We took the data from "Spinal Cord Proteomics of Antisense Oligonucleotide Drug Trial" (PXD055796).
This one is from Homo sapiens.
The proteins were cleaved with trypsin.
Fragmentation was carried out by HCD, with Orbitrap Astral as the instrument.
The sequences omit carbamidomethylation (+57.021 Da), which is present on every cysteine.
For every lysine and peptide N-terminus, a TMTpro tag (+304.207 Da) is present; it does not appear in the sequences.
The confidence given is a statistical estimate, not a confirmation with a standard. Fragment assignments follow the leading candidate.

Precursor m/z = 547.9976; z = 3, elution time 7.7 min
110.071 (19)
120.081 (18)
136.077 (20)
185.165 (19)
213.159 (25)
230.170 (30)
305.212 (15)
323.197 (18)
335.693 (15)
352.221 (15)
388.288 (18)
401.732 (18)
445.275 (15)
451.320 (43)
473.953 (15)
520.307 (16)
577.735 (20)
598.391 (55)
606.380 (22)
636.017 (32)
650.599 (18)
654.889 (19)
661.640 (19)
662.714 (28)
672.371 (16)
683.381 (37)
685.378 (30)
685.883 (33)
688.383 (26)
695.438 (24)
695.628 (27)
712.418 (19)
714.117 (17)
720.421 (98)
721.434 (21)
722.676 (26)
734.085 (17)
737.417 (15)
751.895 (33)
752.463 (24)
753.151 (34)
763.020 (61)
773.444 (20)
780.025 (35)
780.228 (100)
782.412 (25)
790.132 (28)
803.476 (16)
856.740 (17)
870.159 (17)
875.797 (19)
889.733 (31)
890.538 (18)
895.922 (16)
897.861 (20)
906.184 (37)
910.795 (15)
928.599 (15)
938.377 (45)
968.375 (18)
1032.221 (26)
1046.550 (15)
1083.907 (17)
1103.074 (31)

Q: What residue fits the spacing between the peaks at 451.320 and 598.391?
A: With a residue mass of 147.068, phenylalanine (F) matches the gap of 147.071.

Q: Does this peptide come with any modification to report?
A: No modifications to list.

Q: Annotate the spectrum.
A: 451.320 -> y1, 598.391 -> y2, 695.438 -> y3, 752.463 -> y4, 606.380 -> b3, 720.421 -> b4, 890.538 -> b6, 120.081 -> imm F, 305.212 -> intact tag

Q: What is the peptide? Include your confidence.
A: {"STLNVAGPFK": "99%"}

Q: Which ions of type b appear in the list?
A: b3, b4 and b6.

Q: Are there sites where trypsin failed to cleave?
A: No.

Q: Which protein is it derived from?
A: Synaptopodin-2 (SYNPO2, Q9UMS6), residues 820 to 829.